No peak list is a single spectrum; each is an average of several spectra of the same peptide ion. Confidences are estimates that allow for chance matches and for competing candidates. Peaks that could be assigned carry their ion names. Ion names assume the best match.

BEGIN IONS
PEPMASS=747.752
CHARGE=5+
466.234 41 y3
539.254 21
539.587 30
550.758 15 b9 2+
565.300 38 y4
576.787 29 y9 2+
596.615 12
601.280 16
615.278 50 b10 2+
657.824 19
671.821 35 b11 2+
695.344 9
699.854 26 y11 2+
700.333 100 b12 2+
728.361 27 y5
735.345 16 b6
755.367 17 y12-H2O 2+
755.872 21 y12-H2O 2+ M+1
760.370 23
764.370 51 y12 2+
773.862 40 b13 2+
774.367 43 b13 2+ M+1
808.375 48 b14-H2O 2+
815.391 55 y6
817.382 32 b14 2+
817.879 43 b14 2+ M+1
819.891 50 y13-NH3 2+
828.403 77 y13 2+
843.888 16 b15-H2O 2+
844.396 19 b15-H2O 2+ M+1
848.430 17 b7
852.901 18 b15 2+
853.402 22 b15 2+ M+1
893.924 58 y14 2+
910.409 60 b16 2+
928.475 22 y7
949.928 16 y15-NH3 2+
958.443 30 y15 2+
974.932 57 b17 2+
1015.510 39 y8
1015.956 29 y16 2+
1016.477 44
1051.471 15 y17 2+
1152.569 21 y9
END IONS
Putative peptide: PTHYHVLHDEIGFSADEMQEFVHSLSYVYQR
P(correct): 99%
Theoretical neutral mass: 3733.7260 Da; Intensity explained: 88%; Bond coverage: 21 of 30; Order not fixed by the main ion series: P1-V6, H8-D9, F21-V22, Y29-R31

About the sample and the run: Taxonomy: Zea mays. Fragment ions were generated by CID.